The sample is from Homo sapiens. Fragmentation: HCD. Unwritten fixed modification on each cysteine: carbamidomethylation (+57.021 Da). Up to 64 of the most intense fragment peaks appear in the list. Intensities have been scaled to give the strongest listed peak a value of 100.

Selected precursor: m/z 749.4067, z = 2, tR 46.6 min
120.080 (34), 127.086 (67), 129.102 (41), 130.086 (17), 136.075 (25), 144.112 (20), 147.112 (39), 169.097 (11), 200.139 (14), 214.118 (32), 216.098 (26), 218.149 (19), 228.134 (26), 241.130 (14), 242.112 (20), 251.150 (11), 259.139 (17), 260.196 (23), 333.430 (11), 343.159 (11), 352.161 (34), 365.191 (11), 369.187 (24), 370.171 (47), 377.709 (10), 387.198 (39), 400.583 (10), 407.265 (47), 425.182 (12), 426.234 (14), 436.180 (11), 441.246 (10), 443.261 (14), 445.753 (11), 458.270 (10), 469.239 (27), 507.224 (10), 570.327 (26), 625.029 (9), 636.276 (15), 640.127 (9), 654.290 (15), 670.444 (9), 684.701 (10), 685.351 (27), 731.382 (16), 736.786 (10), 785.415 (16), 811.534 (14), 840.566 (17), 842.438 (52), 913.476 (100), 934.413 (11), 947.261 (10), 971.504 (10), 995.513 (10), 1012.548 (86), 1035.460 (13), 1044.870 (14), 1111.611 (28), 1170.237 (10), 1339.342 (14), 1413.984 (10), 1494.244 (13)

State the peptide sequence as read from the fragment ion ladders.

The precursor sits at m/z 749.4067 with charge 2+, so the neutral mass is 1496.799 Da.

y series (read from the C-terminus; start 19.018, water plus a proton):
y1 147.112: +128.094 = K
y2 260.196: +113.084 = L/I
y3 407.265: +147.069 = F
y4 570.327: +163.062 = Y
y6 785.415: +215.088 = a mass that would fit N + T, or Q + S
y7 842.438: +57.023 = G
y8 913.476: +71.038 = A
y9 1012.548: +99.072 = V
y10 1111.611: +99.063 = V
Going from the last y ion to the whole peptide (MH+): 386.20 = an open gap

b series | from N-terminus | start H+ (1.007):
b? 259.139: +258.132 = an open gap
b? 387.198: +128.059 = Q

That gives [258.132 Da]QVVAG[215.088 Da]YFLK; these steps do not settle the rest. L = Leu or Ile.

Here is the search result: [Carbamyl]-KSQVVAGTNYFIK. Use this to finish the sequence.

258.132 = [Carbamyl]-KS (calculated 258.133)
215.088 = TN (calculated 215.091)
Whole peptide: calculated 1496.799 Da, measured 1496.799.

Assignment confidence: 0.95
Peak annotations: 120.080 imm(F), 129.102 y1-H2O, 130.086 y1-NH3, 136.075 imm(Y), 144.112 a1, 147.112 y1, 200.139 internal QV-CO, 216.098 internal SQ, 228.134 internal QV, 241.130 b2-H2O, 242.112 b2-NH3, 259.139 b2, 260.196 y2, 369.187 b3-H2O, 370.171 b3-NH3, 387.198 b3, 407.265 y3, 425.182 internal NYF, 436.180 internal GTNY, 469.239 b4-NH3, 570.327 y4, 785.415 y6, 842.438 y7, 913.476 y8, 995.513 y9-NH3, 1012.548 y9, 1111.611 y10